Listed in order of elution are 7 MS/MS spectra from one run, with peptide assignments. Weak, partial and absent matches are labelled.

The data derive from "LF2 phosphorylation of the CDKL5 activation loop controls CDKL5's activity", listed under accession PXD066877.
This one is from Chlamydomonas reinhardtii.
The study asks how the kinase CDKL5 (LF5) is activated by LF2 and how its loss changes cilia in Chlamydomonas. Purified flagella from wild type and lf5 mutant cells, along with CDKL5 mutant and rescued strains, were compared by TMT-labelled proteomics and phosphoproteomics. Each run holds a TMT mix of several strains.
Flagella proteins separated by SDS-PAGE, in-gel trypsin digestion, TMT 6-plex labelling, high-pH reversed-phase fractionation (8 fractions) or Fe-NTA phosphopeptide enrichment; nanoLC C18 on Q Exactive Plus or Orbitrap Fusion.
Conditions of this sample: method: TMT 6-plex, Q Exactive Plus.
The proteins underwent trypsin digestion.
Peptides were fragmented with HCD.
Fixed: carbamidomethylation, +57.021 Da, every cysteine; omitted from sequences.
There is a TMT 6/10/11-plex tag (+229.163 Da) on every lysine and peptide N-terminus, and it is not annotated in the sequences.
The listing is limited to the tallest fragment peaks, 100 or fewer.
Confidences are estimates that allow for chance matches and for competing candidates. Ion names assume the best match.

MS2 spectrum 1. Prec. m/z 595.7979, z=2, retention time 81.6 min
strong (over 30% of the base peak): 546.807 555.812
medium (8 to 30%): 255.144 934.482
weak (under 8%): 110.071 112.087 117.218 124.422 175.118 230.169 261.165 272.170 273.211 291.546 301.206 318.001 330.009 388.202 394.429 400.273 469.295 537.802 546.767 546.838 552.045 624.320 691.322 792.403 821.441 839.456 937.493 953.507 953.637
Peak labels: 175.118 -> y1 +R; 272.170 -> y2 +P; 624.320 -> y5 +HSQ; 301.206 -> b1 +A; 400.273 -> b2 +V; 255.144 -> y2-17; 792.403 -> y7-98; 469.295 -> b3-98; 821.441 -> b6-98; 273.211 -> a1; 546.807 -> parent-98^2+; 110.071 -> H immonium; 112.087 -> R-17 immonium; 230.169 -> intact tag
Shortlist:
  AVS(+79.97)HSQPR (confident)

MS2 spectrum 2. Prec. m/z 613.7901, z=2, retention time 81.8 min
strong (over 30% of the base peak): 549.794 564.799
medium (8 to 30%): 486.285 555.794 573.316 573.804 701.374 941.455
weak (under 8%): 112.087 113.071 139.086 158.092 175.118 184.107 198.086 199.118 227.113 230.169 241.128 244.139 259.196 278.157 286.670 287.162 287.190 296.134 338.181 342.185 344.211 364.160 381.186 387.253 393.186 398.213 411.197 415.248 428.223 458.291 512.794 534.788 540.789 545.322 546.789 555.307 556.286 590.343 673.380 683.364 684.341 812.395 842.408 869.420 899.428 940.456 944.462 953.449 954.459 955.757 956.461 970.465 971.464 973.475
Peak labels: 175.118 -> y1 +R; 287.190 -> b1 +G; 344.211 -> b2 +G; 415.248 -> b3 +A; 486.285 -> b4 +A; 573.316 -> b5 +S; 701.374 -> b6 +Q; 158.092 -> y1-17; 244.139 -> y2-98; 428.223 -> y4-98; 556.286 -> y5-98; 842.408 -> y9-98; 555.307 -> b5-18; 683.364 -> b6-18; 684.341 -> b6-17; 259.196 -> a1; 387.253 -> a3; 458.291 -> a4; 545.322 -> a5; 673.380 -> a6; 564.799 -> parent-98^2+; 112.087 -> R-17 immonium; 230.169 -> intact tag
Shortlist:
  GGAASQPSS(+79.97)R (likely)
  GGAASQPS(+79.97)SR (unlikely)
The peaks do not settle the modification site.

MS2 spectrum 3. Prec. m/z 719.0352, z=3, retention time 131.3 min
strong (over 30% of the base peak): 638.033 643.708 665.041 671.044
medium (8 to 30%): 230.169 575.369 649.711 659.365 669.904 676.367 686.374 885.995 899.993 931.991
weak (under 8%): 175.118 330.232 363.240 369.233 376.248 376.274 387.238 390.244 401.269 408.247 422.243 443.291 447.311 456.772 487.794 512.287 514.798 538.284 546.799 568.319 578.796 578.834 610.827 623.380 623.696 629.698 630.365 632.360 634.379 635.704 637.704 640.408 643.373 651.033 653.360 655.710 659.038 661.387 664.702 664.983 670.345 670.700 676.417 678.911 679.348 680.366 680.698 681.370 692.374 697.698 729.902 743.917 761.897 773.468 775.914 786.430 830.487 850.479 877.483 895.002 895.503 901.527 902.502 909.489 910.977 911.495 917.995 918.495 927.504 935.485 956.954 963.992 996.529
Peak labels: 376.274 -> y1 +K; 447.311 -> y2 +A; 575.369 -> y4 +GA; 676.417 -> y5 +T; 773.468 -> y6 +P; 387.238 -> y6^2+; 830.487 -> y7 +G; 901.527 -> y8 +A; 443.291 -> b2 +GR; 422.243 -> b5^2+ +PM(+15.99)R; 623.380 -> b4-64; 670.345 -> b4-17; 578.796 -> b8-98^2+; 686.374 -> parent-98^3+; 697.698 -> parent-64^3+; 230.169 -> intact tag
Shortlist:
  GRPM(+15.99)RPM(+15.99)S(+79.97)AGPTGAAK (probable)

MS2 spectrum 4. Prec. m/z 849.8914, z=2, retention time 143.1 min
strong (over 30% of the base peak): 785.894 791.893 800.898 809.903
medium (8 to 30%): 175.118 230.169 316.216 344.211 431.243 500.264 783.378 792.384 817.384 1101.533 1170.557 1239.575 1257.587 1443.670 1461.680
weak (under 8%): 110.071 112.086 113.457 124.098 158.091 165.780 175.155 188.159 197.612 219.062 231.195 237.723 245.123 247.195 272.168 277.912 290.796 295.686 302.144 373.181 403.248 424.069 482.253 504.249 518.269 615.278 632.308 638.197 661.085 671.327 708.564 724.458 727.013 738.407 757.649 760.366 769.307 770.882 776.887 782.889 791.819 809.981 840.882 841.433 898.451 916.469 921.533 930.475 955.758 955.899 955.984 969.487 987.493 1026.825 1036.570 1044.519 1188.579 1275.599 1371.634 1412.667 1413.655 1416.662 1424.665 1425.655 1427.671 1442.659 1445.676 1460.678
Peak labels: 175.118 -> y1 +R; 504.249 -> y6; 632.308 -> y8 +GA; 760.366 -> y10 +GA; 817.384 -> y11 +G; 930.475 -> y12 +L; 987.493 -> y13 +G; 1044.519 -> y14 +G; 1101.533 -> y15 +G; 344.211 -> b1 +N; 431.243 -> b2 +S; 769.307 -> b6; 158.091 -> y1-17; 245.123 -> y2-17; 302.144 -> y3-17; 373.181 -> y4-17; 615.278 -> y8-17; 1170.557 -> y16-98; 1257.587 -> y17-98; 500.264 -> b3-98; 671.327 -> b6-98; 841.433 -> b8-98; 898.451 -> b9-98; 969.487 -> b10-98; 316.216 -> a1; 403.248 -> a2; 800.898 -> parent-98^2+; 840.882 -> parent-18^2+; 112.086 -> R-17 immonium; 230.169 -> intact tag
Shortlist:
  NSS(+79.97)GGGLGGAGAGGAGSR (confident)

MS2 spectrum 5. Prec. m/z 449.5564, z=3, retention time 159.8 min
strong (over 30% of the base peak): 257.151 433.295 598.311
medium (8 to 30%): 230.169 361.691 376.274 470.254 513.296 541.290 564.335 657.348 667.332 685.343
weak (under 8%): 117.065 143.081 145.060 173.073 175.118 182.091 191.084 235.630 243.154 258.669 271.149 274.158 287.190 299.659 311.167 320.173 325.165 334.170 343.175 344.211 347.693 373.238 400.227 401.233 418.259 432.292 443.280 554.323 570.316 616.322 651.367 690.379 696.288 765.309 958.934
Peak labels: 376.274 -> y1 +K; 433.295 -> y2 +G; 564.335 -> y3 +M; 651.367 -> y4 +S; 287.190 -> b1 +G; 344.211 -> b2 +G; 401.233 -> b3 +G; 696.288 -> b6 +S(+79.97)AG; 274.158 -> y3-17^2+; 690.379 -> y5-18; 470.254 -> b4-98; 541.290 -> b5-98; 598.311 -> b6-98; 685.343 -> b7-98; 765.309 -> b7-18; 373.238 -> a3; 117.065 -> internal GS-28; 145.060 -> internal GS; 230.169 -> intact tag
Shortlist:
  GGGS(+79.97)AGSMGK (confident)

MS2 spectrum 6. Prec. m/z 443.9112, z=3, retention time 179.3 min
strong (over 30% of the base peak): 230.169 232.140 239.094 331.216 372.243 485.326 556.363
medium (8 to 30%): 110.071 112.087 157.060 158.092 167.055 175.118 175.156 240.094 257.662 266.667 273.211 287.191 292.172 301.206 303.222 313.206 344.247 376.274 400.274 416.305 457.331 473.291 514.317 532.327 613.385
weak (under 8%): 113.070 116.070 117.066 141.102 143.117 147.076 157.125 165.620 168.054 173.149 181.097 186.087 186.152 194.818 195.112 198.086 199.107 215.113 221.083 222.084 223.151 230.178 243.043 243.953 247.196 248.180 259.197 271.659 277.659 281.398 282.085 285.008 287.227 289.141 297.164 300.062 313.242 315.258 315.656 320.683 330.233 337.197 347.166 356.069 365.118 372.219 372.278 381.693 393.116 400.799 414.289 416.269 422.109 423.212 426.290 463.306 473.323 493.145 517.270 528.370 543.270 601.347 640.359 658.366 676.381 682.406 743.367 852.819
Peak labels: 376.274 -> y1 +K; 543.270 -> y2 +S(+79.97); 315.656 -> y3^2+ +S; 301.206 -> b1 +A; 372.243 -> b2 +A; 485.326 -> b3 +L; 556.363 -> b4 +A; 613.385 -> b5 +G; 223.151 -> y2-98^2+; 532.327 -> y3-98; 266.667 -> y3-98^2+; 676.381 -> y5-98; 682.406 -> b6-18; 273.211 -> a1; 344.247 -> a2; 457.331 -> a3; 528.370 -> a4; 230.169 -> intact tag
Shortlist:
  AALAGSSS(+79.97)K (likely)
  AALAGSS(+79.97)SK (unlikely)
The peaks do not settle the modification site.

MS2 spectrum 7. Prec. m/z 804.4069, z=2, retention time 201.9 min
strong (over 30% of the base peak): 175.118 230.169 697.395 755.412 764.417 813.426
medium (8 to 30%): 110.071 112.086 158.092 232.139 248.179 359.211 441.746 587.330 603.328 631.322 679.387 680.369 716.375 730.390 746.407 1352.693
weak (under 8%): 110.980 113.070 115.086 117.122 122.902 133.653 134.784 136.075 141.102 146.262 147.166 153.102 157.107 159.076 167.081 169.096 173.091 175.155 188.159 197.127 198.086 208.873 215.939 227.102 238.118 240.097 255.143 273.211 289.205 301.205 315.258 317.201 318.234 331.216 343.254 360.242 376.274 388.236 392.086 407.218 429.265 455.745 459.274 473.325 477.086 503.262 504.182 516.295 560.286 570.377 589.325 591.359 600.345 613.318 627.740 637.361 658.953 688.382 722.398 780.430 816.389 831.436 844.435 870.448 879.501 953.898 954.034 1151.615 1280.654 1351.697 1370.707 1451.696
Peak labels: 175.118 -> y1 +R; 600.345 -> y6; 697.395 -> y7 +P; 359.211 -> b1 +E; 503.262 -> b3 +GS; 560.286 -> b4 +G; 631.322 -> b5 +A; 730.390 -> b6 +V; 157.107 -> y1-18; 158.092 -> y1-17; 679.387 -> y7-18; 680.369 -> y7-17; 780.430 -> y8-98; 879.501 -> y9-98; 1151.615 -> y13-98; 813.426 -> b7-98; 331.216 -> a1; 388.236 -> a2; 603.328 -> a5; 755.412 -> parent-98^2+; 159.076 -> internal SA; 112.086 -> R-17 immonium; 230.169 -> intact tag
Shortlist:
  EGSGAVT(+79.97)PPLGSAR (confident)